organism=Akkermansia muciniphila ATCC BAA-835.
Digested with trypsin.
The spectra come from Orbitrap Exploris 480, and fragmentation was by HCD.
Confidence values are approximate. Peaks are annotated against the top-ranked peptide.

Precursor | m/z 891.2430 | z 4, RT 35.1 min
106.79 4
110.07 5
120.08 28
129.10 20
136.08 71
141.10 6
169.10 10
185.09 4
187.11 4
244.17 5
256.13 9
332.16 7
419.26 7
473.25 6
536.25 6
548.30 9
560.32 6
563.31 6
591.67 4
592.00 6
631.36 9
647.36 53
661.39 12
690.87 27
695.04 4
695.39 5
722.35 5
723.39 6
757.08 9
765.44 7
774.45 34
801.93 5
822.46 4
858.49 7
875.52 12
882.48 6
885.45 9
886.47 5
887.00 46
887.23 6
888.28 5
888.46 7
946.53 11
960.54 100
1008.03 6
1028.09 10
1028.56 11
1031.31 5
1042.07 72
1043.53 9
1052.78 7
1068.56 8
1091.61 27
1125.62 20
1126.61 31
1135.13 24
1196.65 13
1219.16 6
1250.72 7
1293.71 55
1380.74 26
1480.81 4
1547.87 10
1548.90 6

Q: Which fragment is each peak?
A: {"y4": 419.26, "y5": 548.30, "y6": 661.39, "y8": 875.52, "y10": 1125.62, "y10^2": 563.31, "y11": 1196.65, "y12": 1293.71, "y12^2": 647.36, "y13": 1380.74, "y13^2": 690.87, "y19^2": 1008.03, "b4": 473.25, "b6": 723.39, "b7": 822.46, "b13": 1547.87, "b13^2": 774.45, "b15^2": 858.49, "b16^2": 887.00, "b16^3": 591.67, "b17^2": 960.54, "b18^2": 1042.07, "b18^3": 695.04, "b19^2": 1091.61, "b20^2": 1135.13, "b20^3": 757.08, "b22^2": 1219.16, "y1-H2O": 129.10, "y16-H2O^2": 886.47, "b13-H2O^2": 765.44, "b20-NH3^2": 1126.61, "int PA-CO": 141.10, "int PA": 169.10, "int SP": 185.09, "int VS": 187.11, "int SPA": 256.13, "int PAY": 332.16, "int PAGFY": 536.25, "immonium H": 110.07, "immonium F": 120.08, "immonium Y": 136.08, "b16^3+i": 592.00}

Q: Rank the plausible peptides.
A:
1) TGKWHLVNRLQTLPAGFYVSPAYSTLLEGSKK (confidence 0.90)

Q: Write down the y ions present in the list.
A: y4, y5, y6, y8, y10, y11, y12, y13 and y19.

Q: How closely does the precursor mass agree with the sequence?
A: From the calculated m/z, 891.2359, an error of +8.0 ppm follows.